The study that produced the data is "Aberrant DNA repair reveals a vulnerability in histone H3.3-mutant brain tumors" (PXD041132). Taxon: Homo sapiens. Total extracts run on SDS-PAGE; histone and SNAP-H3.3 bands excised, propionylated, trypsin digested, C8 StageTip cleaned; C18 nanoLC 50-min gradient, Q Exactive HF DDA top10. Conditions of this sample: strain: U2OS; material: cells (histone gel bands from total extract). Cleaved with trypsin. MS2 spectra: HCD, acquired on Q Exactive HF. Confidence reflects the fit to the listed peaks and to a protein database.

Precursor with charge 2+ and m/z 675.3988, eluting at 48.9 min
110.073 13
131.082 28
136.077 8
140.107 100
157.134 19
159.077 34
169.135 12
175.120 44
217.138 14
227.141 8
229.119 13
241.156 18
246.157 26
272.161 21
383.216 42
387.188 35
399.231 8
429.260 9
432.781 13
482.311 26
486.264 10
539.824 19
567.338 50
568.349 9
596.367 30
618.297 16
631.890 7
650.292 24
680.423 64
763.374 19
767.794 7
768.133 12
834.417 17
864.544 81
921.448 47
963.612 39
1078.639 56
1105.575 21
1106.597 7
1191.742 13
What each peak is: 175.120 is y1, 246.157 is y2, 383.216 is y3, 567.338 is y4, 680.423 is y5, 864.544 is y6, 963.612 is y7, 482.311 is y7^2+, 1078.639 is y8, 539.824 is y8^2+, 596.367 is y9^2+, 631.890 is y10^2+, 159.077 is b2, 272.161 is b3, 387.188 is b4, 131.082 is a2, 229.119 is int LD, 110.073 is imm. H
Peptide call: SALDVK[Propionyl]LK[Propionyl]HAR (strong, 90%)
Formula: C60H104N18O17
Monoisotopic mass: 1348.7827 Da
Precursor error: +0.3 ppm
Matched intensity: 60%
Protein match: Rac GTPase-activating protein 1 (RACGAP1, Q9H0H5)
Measured neutral mass: 1348.783 Da